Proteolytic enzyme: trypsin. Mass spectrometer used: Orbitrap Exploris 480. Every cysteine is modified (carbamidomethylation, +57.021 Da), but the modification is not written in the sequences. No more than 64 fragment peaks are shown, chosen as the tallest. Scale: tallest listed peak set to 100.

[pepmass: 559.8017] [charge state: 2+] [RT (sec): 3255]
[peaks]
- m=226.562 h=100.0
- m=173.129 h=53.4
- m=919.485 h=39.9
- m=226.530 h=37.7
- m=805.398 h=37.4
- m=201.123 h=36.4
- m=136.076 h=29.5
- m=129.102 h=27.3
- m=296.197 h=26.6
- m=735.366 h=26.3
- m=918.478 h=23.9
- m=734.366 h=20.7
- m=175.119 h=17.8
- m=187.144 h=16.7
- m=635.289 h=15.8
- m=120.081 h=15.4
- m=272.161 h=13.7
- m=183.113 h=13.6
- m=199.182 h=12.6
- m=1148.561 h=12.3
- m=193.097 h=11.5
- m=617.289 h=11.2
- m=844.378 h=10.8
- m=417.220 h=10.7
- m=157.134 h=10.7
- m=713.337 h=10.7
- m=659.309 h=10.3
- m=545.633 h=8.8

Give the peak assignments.
a2 at 173.129, y7 at 805.398, b2 at 201.123, b3-H2O at 296.197, y8 at 918.478, y1 at 175.119, y5 at 635.289, b2-H2O at 183.113, y4 at 417.220

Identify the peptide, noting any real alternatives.
VTLAVW[Dioxidation]QGGR
Probability correct: 0.90

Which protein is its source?
Ribosomal protein L6 (DAEQUDRAFT_720488, A0A165U2Y9, Daedalea quercina), residues 55 to 64; it is shared, with other genes numbering 1.

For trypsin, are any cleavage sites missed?
Missed sites: 0.